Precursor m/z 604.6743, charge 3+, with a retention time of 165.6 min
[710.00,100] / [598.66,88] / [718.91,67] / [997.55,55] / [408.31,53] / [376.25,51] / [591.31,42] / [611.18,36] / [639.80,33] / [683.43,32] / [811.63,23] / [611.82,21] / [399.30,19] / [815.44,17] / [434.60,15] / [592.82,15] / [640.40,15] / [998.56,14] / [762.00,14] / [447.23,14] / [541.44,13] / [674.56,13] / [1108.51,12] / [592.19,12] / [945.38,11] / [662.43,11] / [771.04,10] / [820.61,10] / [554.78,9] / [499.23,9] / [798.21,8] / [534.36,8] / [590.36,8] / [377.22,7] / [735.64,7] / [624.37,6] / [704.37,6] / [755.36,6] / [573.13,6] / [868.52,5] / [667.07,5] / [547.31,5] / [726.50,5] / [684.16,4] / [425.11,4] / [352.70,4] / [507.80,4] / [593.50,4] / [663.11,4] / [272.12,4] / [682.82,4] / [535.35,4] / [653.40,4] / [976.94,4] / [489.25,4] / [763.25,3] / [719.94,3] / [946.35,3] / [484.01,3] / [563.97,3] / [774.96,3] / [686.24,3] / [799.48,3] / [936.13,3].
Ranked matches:
  TAVADNLLFYLGSAK(+229.16), 99%
Mods: a TMT 6/10/11-plex tag on K15; Formula: C81[13C]4H135N18[15N]O24; Error: -1.2 ppm; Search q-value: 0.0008; Species: Homo sapiens; Order not fixed by the main ion series: T1-A2, A4-L8
Fragment matches: 710.00 -> b14-H2O^2, 598.66 -> precursor-H2O^3, 718.91 -> b14^2, 997.55 -> y7-NH3, 376.25 -> y1, 591.31 -> y4, 611.18 -> b11^2, 639.80 -> b12^2, 683.43 -> b13^2, 811.63 -> y13-H2O^2, 998.56 -> y7-NH3 13C, 762.00 -> y12-H2O^2, 447.23 -> y2, 674.56 -> b13-H2O^2, 1108.51 -> b10, 592.19 -> y4 13C, 945.38 -> b9, 771.04 -> y12^2, 820.61 -> y13^2, 554.78 -> b10^2, 499.23 -> y7-NH3^2 or y7-H2O^2, 534.36 -> y3, 377.22 -> y1 13C, 704.37 -> y5, 352.70 -> y5^2, 507.80 -> y7^2, 272.12 -> b3, 946.35 -> b9 13C

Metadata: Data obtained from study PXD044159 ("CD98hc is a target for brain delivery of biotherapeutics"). Origin (species): Homo sapiens. The protease here was trypsin. The spectra come from Orbitrap Fusion, and fragmentation was by CID. MS2 resolution: low (0.5 m/z tolerance).